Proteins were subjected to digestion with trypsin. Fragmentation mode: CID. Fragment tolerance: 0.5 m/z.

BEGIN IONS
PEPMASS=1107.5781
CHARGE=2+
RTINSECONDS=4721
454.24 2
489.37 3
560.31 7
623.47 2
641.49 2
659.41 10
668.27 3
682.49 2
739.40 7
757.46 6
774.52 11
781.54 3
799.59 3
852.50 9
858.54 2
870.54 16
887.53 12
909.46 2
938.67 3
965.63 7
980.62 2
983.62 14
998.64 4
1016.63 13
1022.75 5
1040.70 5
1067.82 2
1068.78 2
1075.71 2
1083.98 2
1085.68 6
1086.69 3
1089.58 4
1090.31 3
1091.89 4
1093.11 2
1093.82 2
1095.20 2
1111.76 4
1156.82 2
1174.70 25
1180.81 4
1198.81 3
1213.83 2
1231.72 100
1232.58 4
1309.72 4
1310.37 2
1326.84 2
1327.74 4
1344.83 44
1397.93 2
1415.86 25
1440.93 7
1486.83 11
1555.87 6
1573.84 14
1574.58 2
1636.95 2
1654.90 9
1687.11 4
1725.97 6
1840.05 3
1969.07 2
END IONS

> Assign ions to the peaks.
489.37 is y4, 560.31 is y5, 623.47 is b6-H2O, 659.41 is y6, 757.46 is y7-NH3, 774.52 is y7, 781.54 is b8-H2O, 799.59 is b8, 852.50 is b9-H2O, 870.54 is b9, 887.53 is y8, 965.63 is b10-H2O, 983.62 is b10, 998.64 is y9-H2O, 1016.63 is y9, 1040.70 is b11, 1085.68 is y10-H2O, 1111.76 is b12, 1174.70 is y11, 1180.81 is b13-H2O, 1198.81 is b13, 1213.83 is y12-H2O, 1231.72 is y12, 1232.58 is y12+i, 1309.72 is b14-H2O, 1326.84 is y13-H2O, 1344.83 is y13, 1397.93 is y14-H2O, 1415.86 is y14, 1440.93 is b15, 1486.83 is y15, 1573.84 is y16, 1636.95 is b17-H2O, 1654.90 is b17, 1687.11 is y17, 1725.97 is b18, 1840.05 is b19, 1969.07 is b20

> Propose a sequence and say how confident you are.
* IGIDELSAALGASEIDVANEVK: confident, 99%